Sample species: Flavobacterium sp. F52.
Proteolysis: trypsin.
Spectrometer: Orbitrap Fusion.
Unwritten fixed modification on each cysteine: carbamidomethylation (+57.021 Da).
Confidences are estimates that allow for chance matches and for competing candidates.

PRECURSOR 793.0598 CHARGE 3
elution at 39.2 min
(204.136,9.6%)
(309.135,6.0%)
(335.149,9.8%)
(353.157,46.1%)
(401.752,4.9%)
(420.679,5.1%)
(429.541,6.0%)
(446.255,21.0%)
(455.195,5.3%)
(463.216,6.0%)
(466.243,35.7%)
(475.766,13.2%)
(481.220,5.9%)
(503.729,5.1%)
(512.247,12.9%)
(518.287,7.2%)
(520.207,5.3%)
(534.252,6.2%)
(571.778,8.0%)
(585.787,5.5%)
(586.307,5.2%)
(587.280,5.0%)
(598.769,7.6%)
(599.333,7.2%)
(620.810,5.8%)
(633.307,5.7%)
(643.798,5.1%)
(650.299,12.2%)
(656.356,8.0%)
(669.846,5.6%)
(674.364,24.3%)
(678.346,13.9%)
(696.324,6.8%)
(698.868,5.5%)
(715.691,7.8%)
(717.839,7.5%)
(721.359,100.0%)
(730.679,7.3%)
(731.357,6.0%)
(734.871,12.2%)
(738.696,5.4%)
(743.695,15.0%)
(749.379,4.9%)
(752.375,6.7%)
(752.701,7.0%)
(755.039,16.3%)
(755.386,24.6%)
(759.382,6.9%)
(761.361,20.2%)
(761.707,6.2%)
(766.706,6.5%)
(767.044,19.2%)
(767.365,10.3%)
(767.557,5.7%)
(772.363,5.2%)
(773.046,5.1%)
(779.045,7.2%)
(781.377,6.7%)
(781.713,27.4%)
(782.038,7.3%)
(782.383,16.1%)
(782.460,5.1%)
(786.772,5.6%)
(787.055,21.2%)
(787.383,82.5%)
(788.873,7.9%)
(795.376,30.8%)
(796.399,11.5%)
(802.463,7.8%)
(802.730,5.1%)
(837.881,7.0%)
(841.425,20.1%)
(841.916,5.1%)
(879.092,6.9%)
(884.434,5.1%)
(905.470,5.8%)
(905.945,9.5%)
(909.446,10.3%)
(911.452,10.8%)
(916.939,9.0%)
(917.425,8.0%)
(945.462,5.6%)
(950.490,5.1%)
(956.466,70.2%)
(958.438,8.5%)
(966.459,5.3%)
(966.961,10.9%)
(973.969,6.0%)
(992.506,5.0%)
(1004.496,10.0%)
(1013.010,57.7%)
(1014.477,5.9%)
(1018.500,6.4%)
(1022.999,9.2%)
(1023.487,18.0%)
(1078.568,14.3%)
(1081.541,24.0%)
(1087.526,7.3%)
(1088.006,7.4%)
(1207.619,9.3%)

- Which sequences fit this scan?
  NTHITEVNNFEEFKEVLEGK
Probability correct: 99%

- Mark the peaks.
  y(2) at 204.136; b(3)-18 at 335.149; b(3) at 353.157; y(4) at 446.255; b(4) at 466.243; b(9)-17^2+ at 503.729; b(9)^2+ at 512.247; NFEE internal at 520.207; EEFK internal at 534.252; b(10)^2+ at 585.787; b(11)^2+ at 650.299; y(6)-18 at 656.356; y(6) at 674.364; b(6) at 696.324; y(18)^3+ at 721.359; y(12)^2+ at 734.871; precursor-18^3+ at 787.055; precursor-17^3+ at 787.383; y(7) at 802.463; y(14)^2+ at 841.425; y(15)^2+ at 905.945; b(8) at 909.446; b(15)^2+ at 916.939; y(16)^2+ at 956.466; b(16)^2+ at 966.459; b(16)^2+ 13C at 966.961; y(17)-17^2+ at 1004.496; y(17)^2+ at 1013.010; b(17)-17^2+ at 1014.477; b(17)^2+ at 1022.999; b(9) at 1023.487; y(9) at 1078.568; y(18)^2+ at 1081.541; b(18)^2+ at 1087.526; y(10) at 1207.619